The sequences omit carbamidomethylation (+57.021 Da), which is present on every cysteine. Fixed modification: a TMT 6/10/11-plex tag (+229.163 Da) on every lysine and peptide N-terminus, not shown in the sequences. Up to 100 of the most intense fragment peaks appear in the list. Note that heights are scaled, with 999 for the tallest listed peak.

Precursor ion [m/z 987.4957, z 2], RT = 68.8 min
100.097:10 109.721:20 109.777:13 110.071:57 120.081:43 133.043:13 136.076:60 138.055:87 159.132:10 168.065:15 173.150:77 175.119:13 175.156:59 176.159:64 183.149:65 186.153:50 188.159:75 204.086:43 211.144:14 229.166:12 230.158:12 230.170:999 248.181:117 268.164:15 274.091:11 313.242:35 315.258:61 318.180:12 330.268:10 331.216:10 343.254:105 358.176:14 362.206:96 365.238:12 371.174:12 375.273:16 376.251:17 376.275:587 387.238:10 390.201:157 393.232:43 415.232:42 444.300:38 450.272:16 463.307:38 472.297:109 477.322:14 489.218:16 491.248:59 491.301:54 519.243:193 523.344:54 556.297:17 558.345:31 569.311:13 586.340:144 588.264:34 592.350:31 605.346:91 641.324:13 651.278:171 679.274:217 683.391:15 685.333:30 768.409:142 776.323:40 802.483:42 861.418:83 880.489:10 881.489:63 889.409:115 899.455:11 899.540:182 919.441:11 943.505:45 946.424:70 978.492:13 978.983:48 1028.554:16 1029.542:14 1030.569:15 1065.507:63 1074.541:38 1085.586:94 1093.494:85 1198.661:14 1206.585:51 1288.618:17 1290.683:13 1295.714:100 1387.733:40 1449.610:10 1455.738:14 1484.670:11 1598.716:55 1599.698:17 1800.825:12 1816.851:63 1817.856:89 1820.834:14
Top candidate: CECPIGFIYNDK (secure)
Modified residues: only the fixed ones; Precursor error: -1.2 ppm; Share of listed intensity explained: 63%; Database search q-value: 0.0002; Species: Oreochromis niloticus; Residues the ladder does not order: none
Fragment assignments:
- 230.170: tag ion
- 376.275: y1
- 679.274: b3
- 519.243: b2
- 651.278: a3
- 390.201: b1
- 768.409: y4
- 889.409: b5
- 1295.714: y9
- 362.206: a1
- 1085.586: y7
- 605.346: y3
- 1093.494: b7
- 861.418: a5
- 946.424: b6
- 183.149: int. PI-CO
- 1065.507: a7
- 881.489: y5
- 136.076: imm(Y)
- 491.248: a2
- 1598.716: b11
- 491.301: y2
- 1206.585: b8
- 978.983: parent-NH3^2
- 120.081: imm(F)
- 415.232: int. PIGF
- 776.323: b4
- 1028.554: y6
- 268.164: int. PIG
- 1455.738: y10
- 211.144: int. PI
- 1198.661: y8
- 133.043: imm(C(cam))
- 978.492: parent-H2O^2
- 318.180: int. IGF
- 371.174: int. CPI

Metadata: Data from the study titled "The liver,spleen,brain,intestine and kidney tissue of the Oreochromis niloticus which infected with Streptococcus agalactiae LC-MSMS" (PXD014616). The biological material was derived from Oreochromis niloticus niloticus. Protein digestion was performed with trypsin. Note that the data were acquired on Q Exactive with HCD fragmentation.